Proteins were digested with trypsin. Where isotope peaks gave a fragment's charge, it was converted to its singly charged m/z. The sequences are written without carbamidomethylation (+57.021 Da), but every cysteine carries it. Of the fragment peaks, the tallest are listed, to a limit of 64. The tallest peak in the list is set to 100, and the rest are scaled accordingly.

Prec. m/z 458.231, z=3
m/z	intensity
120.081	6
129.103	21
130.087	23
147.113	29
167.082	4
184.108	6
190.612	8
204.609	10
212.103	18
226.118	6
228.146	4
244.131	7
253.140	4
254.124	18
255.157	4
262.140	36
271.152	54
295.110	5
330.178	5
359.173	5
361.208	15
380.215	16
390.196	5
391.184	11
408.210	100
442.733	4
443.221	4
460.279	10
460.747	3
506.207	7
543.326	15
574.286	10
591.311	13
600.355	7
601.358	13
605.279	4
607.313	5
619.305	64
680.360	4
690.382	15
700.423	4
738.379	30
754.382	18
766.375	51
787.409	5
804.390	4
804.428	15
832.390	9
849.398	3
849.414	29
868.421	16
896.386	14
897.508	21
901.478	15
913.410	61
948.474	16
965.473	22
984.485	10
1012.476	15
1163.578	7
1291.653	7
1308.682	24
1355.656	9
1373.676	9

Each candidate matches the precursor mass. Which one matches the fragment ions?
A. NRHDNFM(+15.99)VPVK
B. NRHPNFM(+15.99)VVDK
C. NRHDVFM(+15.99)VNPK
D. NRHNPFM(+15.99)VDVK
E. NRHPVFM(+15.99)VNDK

B, sequence NRHPNFM(+15.99)VVDK. A count of matched b and y ions gives 5 for A, 15 for B, 5 for C, 13 for D and 8 for E.

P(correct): 99%
Ion assignments:
y1: 147.113
y2: 262.140
y3: 361.208
y4: 460.279
y5: 607.313
y6: 754.382
y7: 868.421
y8: 965.473
b2: 271.152
b3: 408.210
b3 2+: 204.609
b5: 619.305
b6: 766.375
b7: 913.410
b8: 1012.476
y1-H2O: 129.103
y1-NH3: 130.087
y2-H2O: 244.131
y6-CH4SO: 690.382
y7-CH4SO: 804.428
y8-CH4SO: 901.478
b2-NH3: 254.124
b3-H2O: 390.196
b3-NH3: 391.184
b7-CH4SO: 849.414
b7-NH3: 896.386
b8-CH4SO: 948.474
b10-NH3 2+: 605.279
a3: 380.215
a5: 591.311
a6: 738.379
a8: 984.485
int PN-CO: 184.108
int PN: 212.103
int FM(+15.99): 295.110
int PNF: 359.173
int PNFM(+15.99): 506.207
immonium F: 120.081